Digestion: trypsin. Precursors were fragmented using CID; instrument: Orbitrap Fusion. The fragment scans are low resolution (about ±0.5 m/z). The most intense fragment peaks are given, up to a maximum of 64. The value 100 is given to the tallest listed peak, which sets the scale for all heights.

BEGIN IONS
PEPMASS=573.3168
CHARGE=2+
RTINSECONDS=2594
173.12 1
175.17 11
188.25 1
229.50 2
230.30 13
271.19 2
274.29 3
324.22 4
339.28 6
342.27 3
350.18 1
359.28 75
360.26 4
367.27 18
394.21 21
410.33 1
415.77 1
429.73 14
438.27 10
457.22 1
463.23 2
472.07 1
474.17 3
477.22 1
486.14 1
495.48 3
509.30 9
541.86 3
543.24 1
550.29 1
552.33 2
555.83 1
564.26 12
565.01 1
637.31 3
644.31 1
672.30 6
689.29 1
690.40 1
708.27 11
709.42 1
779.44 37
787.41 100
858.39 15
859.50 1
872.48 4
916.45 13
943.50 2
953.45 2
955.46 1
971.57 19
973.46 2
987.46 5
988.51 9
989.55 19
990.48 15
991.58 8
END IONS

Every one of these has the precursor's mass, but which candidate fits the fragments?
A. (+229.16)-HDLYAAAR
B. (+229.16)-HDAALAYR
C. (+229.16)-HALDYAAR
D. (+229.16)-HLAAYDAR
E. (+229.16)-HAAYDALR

(E)
Number of matched b and y ions: 5 for A, 5 for B, 7 for C, 5 for D and 16 for E.

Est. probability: 99%
Identified fragments:
175.17	y1 +R
359.28	y3 +AL
474.17	y4 +D
637.31	y5 +Y
708.27	y6 +A
779.44	y7 +A
367.27	b1 +(+229.16)-H
438.27	b2 +A
509.30	b3 +A
672.30	b4 +Y
787.41	b5 +D
394.21	b5²⁺
858.39	b6 +A
429.73	b6²⁺
971.57	b7 +L
271.19	y2-NH3
342.27	y3-NH3
339.28	a1
943.50	a7
564.26	precursor-H2O²⁺
360.26	y3 isotope
709.42	y6 isotope
859.50	b6 isotope